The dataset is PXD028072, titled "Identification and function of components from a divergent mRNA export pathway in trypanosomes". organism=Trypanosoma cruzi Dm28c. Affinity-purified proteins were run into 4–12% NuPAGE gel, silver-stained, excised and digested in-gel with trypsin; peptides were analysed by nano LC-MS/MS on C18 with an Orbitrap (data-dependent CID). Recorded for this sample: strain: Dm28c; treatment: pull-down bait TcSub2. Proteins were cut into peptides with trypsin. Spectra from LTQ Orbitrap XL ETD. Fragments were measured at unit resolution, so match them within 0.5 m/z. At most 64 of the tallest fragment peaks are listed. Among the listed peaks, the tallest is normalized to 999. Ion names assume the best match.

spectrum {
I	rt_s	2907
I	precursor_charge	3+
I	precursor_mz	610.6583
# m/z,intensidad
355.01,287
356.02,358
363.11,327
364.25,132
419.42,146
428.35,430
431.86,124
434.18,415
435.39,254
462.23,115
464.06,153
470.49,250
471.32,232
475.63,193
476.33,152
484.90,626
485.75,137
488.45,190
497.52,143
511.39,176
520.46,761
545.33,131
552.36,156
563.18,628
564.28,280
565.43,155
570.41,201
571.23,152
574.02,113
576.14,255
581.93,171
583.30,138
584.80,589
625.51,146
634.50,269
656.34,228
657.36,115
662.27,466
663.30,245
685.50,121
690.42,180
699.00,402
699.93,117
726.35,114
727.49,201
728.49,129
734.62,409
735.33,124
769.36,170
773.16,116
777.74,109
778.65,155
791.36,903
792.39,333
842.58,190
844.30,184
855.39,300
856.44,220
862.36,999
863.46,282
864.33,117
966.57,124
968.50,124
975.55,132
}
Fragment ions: 363.11 y3; 428.35 b8^2; 431.86 y8^2; 434.18 y4; 484.90 b9^2; 488.45 y9^2; 520.46 b10^2; 552.36 y10^2; 563.18 y5; 564.28 y5 M+1; 584.80 b11^2; 634.50 b12^2; 656.34 b6; 657.36 b6 M+1; 662.27 y6; 663.30 y6 M+1; 699.00 b13^2; 734.62 b14^2; 791.36 y7; 792.39 y7 M+1; 842.58 b16^2; 855.39 b8; 862.36 y8; 863.46 y8 M+1; 968.50 b9
Candidate: VRVDSVAQLAEVEASEK
Certainty: 0.99
Lower-ranked matches: none
Chemical formula: C77H132N22O29; Calculated mass: 1828.9531 Da; Explained intensity: 60%; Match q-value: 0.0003; From protein: CCT-beta (TCDM_04540, V5BL37); Protein positions: 255-271; Species: Trypanosoma cruzi; Precursor neutral mass: 1828.953 Da; Residues the ladder does not order: V1-V6, S15-E16